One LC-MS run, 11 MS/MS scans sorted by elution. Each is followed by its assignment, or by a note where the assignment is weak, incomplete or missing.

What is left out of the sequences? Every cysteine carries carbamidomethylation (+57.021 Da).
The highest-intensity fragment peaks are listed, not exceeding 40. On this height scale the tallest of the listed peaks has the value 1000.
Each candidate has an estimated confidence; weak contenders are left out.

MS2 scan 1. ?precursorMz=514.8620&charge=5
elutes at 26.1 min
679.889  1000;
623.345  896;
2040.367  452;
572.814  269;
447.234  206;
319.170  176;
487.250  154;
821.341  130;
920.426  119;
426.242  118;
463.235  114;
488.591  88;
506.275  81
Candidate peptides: {"EYGGDKYENGVITHRPPPIQSGR": "high, 90%"}
Theoretical neutral mass: 2569.2673 Da; Bond coverage: 6 of 22; Measured neutral mass: 2569.274 Da
Peak labels: 319.170 [y3+], 447.234 [y4+], 426.242 [y8++], 572.814 [y10++], 623.345 [y11++], 679.889 [y12++]

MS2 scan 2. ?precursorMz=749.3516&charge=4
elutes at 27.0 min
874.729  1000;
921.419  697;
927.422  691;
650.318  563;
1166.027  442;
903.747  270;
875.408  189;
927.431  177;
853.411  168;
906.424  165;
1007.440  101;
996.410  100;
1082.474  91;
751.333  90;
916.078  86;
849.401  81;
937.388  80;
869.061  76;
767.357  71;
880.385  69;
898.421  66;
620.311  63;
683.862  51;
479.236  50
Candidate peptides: none found
Measured neutral mass: 2993.377 Da

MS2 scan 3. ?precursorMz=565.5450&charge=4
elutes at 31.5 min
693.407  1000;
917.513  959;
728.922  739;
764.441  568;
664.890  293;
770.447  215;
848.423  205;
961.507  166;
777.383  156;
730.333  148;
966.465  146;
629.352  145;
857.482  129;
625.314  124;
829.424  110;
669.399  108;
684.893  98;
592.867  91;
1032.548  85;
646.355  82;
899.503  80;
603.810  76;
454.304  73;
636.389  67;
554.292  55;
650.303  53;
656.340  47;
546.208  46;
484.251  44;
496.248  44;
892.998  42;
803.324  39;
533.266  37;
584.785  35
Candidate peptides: {"SEEEAWAAGGSGILLRTRNGGK": "high, 90%"}
Theoretical neutral mass: 2258.1404 Da; Bond coverage: 8 of 21; Measured neutral mass: 2258.151 Da
Peak labels: 592.867 [y11++], 636.389 [y12++], 664.890 [y13++], 693.407 [y14++], 728.922 [y15++], 764.441 [y16++], 857.482 [y17++], 892.998 [y18++], 546.208 [b5+], 803.324 [b7+], 770.447 [y7-H2O+], 684.893 [y14-NH3++]

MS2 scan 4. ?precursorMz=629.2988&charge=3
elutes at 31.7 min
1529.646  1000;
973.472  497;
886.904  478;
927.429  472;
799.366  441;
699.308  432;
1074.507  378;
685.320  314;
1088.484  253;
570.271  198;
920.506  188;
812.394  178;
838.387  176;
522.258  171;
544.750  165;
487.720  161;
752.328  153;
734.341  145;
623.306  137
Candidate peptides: {"IPTAHYEFGANYYDPK": "very high, 99%"}
Theoretical neutral mass: 1884.8683 Da; Bond coverage: 8 of 15; Measured neutral mass: 1884.875 Da
Peak labels: 522.258 [y4+], 685.320 [y5+], 799.366 [y6+], 927.429 [y8+], 1074.507 [y9+], 752.328 [y12++], 838.387 [y14++], 886.904 [y15++], 812.394 [b7+], 570.271 [int PTAHY], 699.308 [int PTAHYE]

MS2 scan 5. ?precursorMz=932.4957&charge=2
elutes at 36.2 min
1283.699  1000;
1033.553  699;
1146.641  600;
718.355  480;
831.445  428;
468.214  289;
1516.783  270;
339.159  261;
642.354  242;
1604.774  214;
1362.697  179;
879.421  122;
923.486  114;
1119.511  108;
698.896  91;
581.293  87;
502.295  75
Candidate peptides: {"(pyro)-QVQEIHLTTSLEQGGIK": "high, 90%"}
Theoretical neutral mass: 1862.9738 Da; Bond coverage: 5 of 16; Measured neutral mass: 1862.977 Da
Peak labels: 502.295 [y5+], 1033.553 [y10+], 1146.641 [y11+], 1283.699 [y12+], 642.354 [y12++], 698.896 [y13++], 468.214 [b4+], 581.293 [b5+], 718.355 [b6+], 831.445 [b7+], 1362.697 [b12+], 923.486 [parent-H2O++]

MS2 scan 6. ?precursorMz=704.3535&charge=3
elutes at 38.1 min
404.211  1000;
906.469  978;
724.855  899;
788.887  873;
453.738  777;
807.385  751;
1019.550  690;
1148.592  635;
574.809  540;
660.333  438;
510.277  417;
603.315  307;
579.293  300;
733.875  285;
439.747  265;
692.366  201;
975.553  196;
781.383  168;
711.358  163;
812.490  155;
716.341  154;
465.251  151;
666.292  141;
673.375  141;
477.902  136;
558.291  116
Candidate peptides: not identified
Measured neutral mass: 2110.039 Da

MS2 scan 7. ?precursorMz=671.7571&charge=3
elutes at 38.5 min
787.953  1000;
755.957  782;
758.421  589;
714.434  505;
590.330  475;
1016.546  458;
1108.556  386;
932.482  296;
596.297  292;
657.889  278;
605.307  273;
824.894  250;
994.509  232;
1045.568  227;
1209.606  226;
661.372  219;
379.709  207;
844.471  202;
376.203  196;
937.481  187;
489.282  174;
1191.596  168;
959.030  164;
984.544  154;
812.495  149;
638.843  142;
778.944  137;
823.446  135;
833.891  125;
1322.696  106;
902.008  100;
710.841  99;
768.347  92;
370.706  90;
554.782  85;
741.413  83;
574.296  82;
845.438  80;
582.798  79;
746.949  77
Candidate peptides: unidentified
Measured neutral mass: 2012.249 Da

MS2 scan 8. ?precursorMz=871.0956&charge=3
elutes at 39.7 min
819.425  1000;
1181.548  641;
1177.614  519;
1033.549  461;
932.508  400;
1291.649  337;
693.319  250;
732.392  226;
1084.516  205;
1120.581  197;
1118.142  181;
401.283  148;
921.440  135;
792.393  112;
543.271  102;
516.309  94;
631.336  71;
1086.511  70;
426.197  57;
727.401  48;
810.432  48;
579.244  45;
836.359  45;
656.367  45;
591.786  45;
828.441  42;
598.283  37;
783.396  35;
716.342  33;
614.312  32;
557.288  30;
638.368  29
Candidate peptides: {"LVNDTLATEESFNGSTLSTDDLLR": "very high, 99%"}
Theoretical neutral mass: 2610.2661 Da; Bond coverage: 15 of 23; Measured neutral mass: 2610.265 Da
Peak labels: 401.283 [y3+], 516.309 [y4+], 631.336 [y5+], 732.392 [y6+], 819.425 [y7+], 932.508 [y8+], 1033.549 [y9+], 1120.581 [y10+], 1177.614 [y11+], 1291.649 [y12+], 543.271 [b5+], 656.367 [b6+], 727.401 [b7+], 828.441 [b8+], 1086.511 [b10+], 614.312 [y5-NH3+], 810.432 [b8-H2O+]

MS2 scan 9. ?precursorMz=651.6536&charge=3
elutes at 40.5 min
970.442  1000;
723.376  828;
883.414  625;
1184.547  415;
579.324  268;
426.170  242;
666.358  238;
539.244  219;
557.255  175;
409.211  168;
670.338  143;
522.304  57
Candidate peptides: {"EAEGGLLVDVSCGSGLFSR": "very high, 99%"}
Theoretical neutral mass: 1951.9309 Da; Bond coverage: 9 of 18; Measured neutral mass: 1951.939 Da
Peak labels: 522.304 [y4+], 579.324 [y5+], 666.358 [y6+], 723.376 [y7+], 883.414 [y8+], 970.442 [y9+], 1184.547 [y11+], 557.255 [b6+], 670.338 [b7+], 426.170 [b5-H2O+], 539.244 [b6-H2O+]

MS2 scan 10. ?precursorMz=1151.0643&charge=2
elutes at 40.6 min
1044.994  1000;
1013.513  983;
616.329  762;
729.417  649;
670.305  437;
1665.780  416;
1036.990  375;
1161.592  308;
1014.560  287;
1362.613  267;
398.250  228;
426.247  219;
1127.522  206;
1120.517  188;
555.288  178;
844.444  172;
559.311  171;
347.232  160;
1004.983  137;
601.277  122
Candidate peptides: no reliable match
Measured neutral mass: 2300.114 Da

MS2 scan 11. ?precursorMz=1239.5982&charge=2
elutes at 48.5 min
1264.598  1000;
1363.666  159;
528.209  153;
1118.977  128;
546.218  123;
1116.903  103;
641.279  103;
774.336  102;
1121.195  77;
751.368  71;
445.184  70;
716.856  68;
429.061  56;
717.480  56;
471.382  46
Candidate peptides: {"(pyro)-QDAFTLDVLEVPQGSGSGFVWDK": "low, 60%"}
Measured neutral mass: 2477.182 Da
Peak labels: 751.368 [y6+], 1264.598 [y12+], 1363.666 [y13+], 546.218 [b5+], 774.336 [b7+], 528.209 [b5-H2O+]

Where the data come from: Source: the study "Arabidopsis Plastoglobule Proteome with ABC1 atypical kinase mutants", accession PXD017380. The biological source of the sample is Arabidopsis thaliana. Sample details: strain: Col-0; time: 2.5 weeks growth; medium: soil, 16 hour photoperiod. The proteins underwent trypsin digestion. Instrument of acquisition: Q Exactive.